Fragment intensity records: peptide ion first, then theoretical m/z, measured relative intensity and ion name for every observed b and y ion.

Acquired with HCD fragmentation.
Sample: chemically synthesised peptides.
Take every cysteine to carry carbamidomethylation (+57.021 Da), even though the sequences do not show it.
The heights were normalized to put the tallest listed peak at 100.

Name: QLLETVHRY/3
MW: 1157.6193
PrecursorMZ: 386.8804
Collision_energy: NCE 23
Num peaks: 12
182.081 58 y1
238.124 12 y3(2+)
287.658 4 y4(2+)
338.182 44 y2
402.704 73 y6(2+)
459.246 100 y7(2+)
475.241 49 y3
489.280 7 b8(2+)
515.788 14 y8(2+)
574.310 11 y4
675.357 22 y5
804.400 6 y6

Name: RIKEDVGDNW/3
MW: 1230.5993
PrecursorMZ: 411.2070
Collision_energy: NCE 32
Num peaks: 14
205.097 33 y1
264.169 9 b4(2+)
270.192 45 b2
321.682 66 b5(2+)
371.216 11 b6(2+)
398.287 46 b3
399.727 11 b7(2+)
457.241 34 b8(2+)
514.262 15 b9(2+)
527.330 31 b4
642.357 100 b5
741.425 10 b6
798.447 18 b7
913.474 21 b8

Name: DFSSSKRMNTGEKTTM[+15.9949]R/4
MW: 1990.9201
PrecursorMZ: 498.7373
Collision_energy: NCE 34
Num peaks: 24
175.119 9 y1
212.105 1 y3(2+)
262.628 1 y4(2+)
263.103 11 b2
322.154 5 y2
326.676 3 y5(2+)
350.135 2 b3
419.708 1 y7(2+)
423.202 6 y3
470.232 9 y8(2+)
490.233 4 b13(3+)
519.261 7 y13(3+)
524.250 9 y4
548.271 23 y14(3+)
557.598 1 b15(3+)
577.282 100 y15(3+)
592.774 1 y10(2+)
626.305 3 y16(3+)
652.345 3 y5
670.799 2 b12(2+)
734.846 2 b13(2+)
778.388 2 y13(2+)
821.904 1 y14(2+)
838.409 2 y7

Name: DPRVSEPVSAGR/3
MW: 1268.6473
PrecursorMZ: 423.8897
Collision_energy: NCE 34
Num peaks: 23
152.092 1 y3(2+)
175.119 11 y1
195.608 2 y4(2+)
213.087 1 b2
232.140 7 y2
234.632 1 b4(2+)
278.148 2 b5(2+)
293.669 15 y6(2+)
303.178 11 y3
342.669 4 b6(2+)
369.188 2 b3
390.210 100 y4
451.241 1 y9(2+)
468.257 3 b4
489.278 16 y5
529.291 1 y10(2+)
555.289 2 b5
586.331 11 y6
684.331 13 b6
715.373 1 y7
781.384 1 b7
802.405 1 y8
880.452 1 b8

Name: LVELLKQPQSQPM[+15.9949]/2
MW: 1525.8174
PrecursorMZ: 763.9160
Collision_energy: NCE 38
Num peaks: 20
166.053 21 y1
213.160 17 b2
263.106 100 y2
342.202 25 b3
391.165 1 y3
455.286 10 b4
478.197 1 y4
568.370 2 b5
606.255 1 y5
681.393 1 b12(2+)
696.465 1 b6
703.308 3 y6
824.524 5 b7
831.367 1 y7
921.577 1 b8
959.461 1 y8
1072.546 1 y9
1136.667 1 b10
1185.630 1 y10
1264.726 1 b11

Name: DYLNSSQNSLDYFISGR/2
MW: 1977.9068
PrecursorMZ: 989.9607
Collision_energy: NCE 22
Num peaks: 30
175.119 4 y1
232.140 27 y2
279.098 36 b2
319.172 100 y3
392.182 27 b3
432.257 50 y4
506.225 24 b4
579.325 58 y5
593.257 21 b5
680.289 4 b6
742.388 30 y6
794.374 47 y14(2+)
808.347 13 b7
850.916 64 y15(2+)
857.415 48 y7
922.390 14 b8
932.447 12 y16(2+)
970.499 27 y8
1009.422 5 b9
1057.531 43 y9
1122.506 15 b10
1171.574 50 y10
1237.533 6 b11
1299.633 24 y11
1386.665 42 y12
1400.596 14 b12
1473.697 46 y13
1547.665 14 b13
1587.740 28 y14
1660.749 25 b14

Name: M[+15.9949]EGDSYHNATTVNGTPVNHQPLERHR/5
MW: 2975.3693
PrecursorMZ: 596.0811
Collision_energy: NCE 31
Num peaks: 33
175.119 7 y1
277.085 4 b2
312.178 1 y2
334.107 1 b3
396.211 2 y9(3+)
404.233 2 y6(2+)
418.648 2 b7(2+)
429.234 1 y10(3+)
449.134 1 b4
461.585 35 y11(3+)
468.262 4 y7(2+)
475.669 2 b8(2+)
495.267 1 y12(3+)
511.188 3 b9(2+)
514.275 1 y13(3+)
536.792 6 y8(2+)
552.289 2 y14(3+)
561.711 2 b10(2+)
585.312 4 y15(3+)
593.813 20 y9(2+)
612.235 4 b11(2+)
618.994 1 y16(3+)
643.347 11 y10(2+)
691.874 100 y11(2+)
742.397 5 y12(2+)
747.302 2 b14(2+)
770.908 9 y13(2+)
807.458 2 y6
827.930 14 y14(2+)
877.464 3 y15(2+)
927.988 1 y16(2+)
1122.416 1 b10
1223.463 1 b11